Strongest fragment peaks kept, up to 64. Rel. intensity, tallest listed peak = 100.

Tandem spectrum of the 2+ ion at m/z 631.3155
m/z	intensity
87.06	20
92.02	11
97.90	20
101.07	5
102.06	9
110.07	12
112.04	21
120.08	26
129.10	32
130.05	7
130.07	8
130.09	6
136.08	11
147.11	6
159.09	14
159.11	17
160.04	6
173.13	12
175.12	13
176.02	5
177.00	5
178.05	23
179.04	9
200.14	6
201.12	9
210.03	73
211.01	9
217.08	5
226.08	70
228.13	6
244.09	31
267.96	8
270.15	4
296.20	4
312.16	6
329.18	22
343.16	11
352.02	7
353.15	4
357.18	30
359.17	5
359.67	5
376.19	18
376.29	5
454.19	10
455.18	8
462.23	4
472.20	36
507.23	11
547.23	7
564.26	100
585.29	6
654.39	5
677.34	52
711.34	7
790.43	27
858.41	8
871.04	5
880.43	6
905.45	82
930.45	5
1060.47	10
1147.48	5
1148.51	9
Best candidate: (ac)-SNIDLIGMSNR
Certainty: 99%
Chemical formula: C51H88N16O19S; Mass error: +2.5 ppm; Cleavages seen: 9 of 10; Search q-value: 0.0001
Ion assignments: 175.12: y1 | 376.19: y3 | 507.23: y4 | 564.26: y5 | 677.34: y6 | 790.43: y7 | 905.45: y8 | 130.05: b1 | 244.09: b2 | 357.18: b3 | 472.20: b4 | 585.29: b5 | 359.17: y3-NH3 | 547.23: y5-NH3 | 226.08: b2-H2O | 454.19: b4-H2O | 455.18: b4-NH3 | 102.06: a1 | 329.18: a3 | 200.14: int(NI-CO) | 228.13: int(NI) | 343.16: int(NID) | 87.06: imm. N

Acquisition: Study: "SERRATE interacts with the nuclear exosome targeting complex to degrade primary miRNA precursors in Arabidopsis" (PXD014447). Species: Arabidopsis thaliana. Digestion protease: trypsin. Which instrument? Q Exactive.